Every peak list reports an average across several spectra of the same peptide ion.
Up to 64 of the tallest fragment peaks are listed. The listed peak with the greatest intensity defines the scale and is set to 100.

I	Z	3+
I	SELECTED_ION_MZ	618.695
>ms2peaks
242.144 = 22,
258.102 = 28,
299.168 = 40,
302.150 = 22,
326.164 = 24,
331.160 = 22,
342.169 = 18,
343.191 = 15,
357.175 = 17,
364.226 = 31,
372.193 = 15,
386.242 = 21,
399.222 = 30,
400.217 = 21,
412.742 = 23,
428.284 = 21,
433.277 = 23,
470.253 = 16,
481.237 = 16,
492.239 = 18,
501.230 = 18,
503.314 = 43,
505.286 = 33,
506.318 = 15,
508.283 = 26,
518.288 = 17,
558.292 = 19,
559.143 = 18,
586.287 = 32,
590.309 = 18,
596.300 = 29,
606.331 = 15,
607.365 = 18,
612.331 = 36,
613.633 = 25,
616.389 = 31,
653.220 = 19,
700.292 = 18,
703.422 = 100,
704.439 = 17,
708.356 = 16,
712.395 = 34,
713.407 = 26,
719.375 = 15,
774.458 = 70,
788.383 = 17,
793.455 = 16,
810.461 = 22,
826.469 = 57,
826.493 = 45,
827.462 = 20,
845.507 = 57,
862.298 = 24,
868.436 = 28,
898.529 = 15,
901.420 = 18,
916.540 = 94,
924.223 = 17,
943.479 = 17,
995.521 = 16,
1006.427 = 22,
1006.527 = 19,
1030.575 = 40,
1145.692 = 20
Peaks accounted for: b3 at 242.144, internal ADA at 258.102, internal LNA at 299.168, internal AASL at 343.191, internal DALV at 399.222, b6-H2O at 481.237, y5 at 503.314, b7 at 612.331, y6 at 616.389, y7 at 703.422, y8 at 774.458, y9-H2O at 827.462, y9 at 845.507, y10-H2O at 898.529, y10 at 916.540, y11 at 1030.575
Peptide: GAIADALVLNAAASLLVSGK
Estimated probability: 0.90
Molecular formula: C82H144N22O26 | Residues whose order the peaks leave open: G1-I3, A4-L7, V8-L9, L16-K20

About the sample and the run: Species: Zea mays. Fragmentation by CID.